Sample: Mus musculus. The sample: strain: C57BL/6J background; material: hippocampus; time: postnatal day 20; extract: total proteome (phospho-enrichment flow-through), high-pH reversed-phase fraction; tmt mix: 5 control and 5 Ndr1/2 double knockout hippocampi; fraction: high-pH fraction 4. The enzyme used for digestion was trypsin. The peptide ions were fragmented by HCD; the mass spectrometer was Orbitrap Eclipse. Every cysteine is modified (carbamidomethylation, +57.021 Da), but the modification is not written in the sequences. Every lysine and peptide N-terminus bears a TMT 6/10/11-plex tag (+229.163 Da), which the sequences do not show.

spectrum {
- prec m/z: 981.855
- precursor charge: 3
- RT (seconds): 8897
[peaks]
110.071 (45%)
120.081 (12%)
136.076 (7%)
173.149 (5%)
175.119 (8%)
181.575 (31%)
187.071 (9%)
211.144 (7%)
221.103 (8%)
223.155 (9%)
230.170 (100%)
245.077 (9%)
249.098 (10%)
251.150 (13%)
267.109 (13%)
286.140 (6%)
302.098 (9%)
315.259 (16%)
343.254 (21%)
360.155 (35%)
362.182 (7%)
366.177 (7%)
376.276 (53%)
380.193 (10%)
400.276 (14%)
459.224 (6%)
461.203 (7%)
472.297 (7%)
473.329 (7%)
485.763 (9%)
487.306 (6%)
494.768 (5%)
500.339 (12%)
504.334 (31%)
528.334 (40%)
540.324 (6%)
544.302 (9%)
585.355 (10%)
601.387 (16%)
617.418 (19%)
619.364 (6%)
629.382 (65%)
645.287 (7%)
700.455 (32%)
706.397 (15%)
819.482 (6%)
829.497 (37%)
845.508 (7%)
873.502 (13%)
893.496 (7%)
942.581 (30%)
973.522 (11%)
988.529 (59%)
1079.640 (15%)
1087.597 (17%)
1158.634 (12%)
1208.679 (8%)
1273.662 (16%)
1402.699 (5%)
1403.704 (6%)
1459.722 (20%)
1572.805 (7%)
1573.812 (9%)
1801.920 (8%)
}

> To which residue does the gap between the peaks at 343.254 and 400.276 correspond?
The step is 57.022; glycine (G) has residue mass 57.021 and matches it.

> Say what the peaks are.
376.28,y1 +K
504.33,y2 +Q
617.42,y3 +L
893.50,y5 +EM[+15.9949]
343.25,b1 +L
400.28,b2 +G
528.33,b3 +Q
629.38,b4 +T
873.50,b6 +PF
988.53,b7 +D
1087.60,b8 +V
1158.63,b9 +A
1273.66,b10 +D
1402.70,b11 +E
1459.72,b12 +G
1572.81,b13 +L
487.31,y2-NH3
700.46,y4-CH4SO
829.50,y5-CH4SO
942.58,y6-CH4SO
1079.64,y7-CH4SO
1208.68,y8-CH4SO
315.26,a1
500.34,a3
601.39,a4
845.51,a6
187.07,internal-AD
223.16,internal-HL-CO
245.08,internal-DE
249.10,internal-EH-H2O
251.15,internal-HL
267.11,internal-EH
286.14,internal-DVA
302.10,internal-DEG
360.16,internal-PFD
362.18,internal-EHL-H2O
366.18,internal-VEH
380.19,internal-EHL
459.22,internal-PFDV
461.20,internal-TPFD
645.29,internal-PFDVAD
110.07,imm. H
120.08,imm. F
230.17,whole tag
1403.70,b11 iso1
1573.81,b13 iso1

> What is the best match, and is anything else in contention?
LGQTPFDVADEGLVEHLEM[+15.9949]LQK (near certain)

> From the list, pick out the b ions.
b1, b2, b3, b4, b6, b7, b8, b9, b10, b11, b12 and b13.

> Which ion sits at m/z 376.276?
m/z 376.276: y1, the last residue (K), charge 1+.

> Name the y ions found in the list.
y1, y2, y3 and y5.

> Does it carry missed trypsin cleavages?
No.